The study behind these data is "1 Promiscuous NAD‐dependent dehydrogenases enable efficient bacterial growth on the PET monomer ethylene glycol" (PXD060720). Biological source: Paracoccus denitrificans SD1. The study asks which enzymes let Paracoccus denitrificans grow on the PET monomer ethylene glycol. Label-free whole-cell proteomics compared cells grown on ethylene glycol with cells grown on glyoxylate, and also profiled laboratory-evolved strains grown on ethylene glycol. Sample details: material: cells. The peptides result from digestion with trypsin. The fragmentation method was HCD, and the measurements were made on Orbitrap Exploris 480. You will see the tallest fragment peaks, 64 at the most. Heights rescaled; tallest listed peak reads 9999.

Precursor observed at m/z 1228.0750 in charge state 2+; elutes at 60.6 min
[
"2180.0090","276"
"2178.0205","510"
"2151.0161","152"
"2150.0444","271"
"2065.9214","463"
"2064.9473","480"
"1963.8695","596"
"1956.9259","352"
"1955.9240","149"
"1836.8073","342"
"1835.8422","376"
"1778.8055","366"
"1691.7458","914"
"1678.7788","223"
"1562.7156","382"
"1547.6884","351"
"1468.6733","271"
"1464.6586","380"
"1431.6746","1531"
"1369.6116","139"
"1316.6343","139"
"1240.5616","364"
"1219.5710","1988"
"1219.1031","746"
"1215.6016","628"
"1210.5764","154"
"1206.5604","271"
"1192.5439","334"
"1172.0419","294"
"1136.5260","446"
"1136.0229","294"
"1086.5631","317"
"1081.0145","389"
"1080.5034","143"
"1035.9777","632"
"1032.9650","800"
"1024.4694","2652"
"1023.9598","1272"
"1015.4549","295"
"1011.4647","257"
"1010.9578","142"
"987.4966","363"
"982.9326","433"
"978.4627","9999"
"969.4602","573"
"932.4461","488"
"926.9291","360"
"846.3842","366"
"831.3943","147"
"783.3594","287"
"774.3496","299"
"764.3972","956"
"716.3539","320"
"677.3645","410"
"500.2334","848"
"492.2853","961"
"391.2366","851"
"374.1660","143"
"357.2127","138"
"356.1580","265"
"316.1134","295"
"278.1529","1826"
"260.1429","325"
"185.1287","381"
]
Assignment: LAAEDPSFRVETDMESGQTIMK, probability 0.99
Monoisotopic mass: 2454.1407 Da | Mass error: -2.1 ppm | Explained intensity: 81% | Bond coverage: 16 of 21
Annotated peaks: y17(2+) (978.4627); y9 (1024.4694); precursor-17(2+) (1219.5710); y2 (278.1529); b13 (1431.6746); b19-18(2+) (1023.9598); y4 (492.2853); y7 (764.3972); b15 (1691.7458); y3 (391.2366); b5 (500.2334); b19(2+) (1032.9650); y18(2+) (1035.9777); b11 (1215.6016); b18 (1963.8695); b9-18 (969.4602); b20 (2178.0205); b19 (2064.9473); y20(2+) iso1 (1136.5260); y6 (677.3645); b14 (1562.7156); b2 (185.1287); b17 (1835.8422); b15(2+) (846.3842); b16 (1778.8055); y11 (1240.5616); b9 (987.4966); y2-18 (260.1429); b13(2+) (716.3539); b10 (1086.5631); internal-AED (316.1134); y20(2+) (1136.0229); y13 (1468.6733); y17 (1955.9240); b8 (831.3943); b20-18(2+) (1080.5034); internal-SGQT (374.1660); b12 (1316.6343); y12 (1369.6116)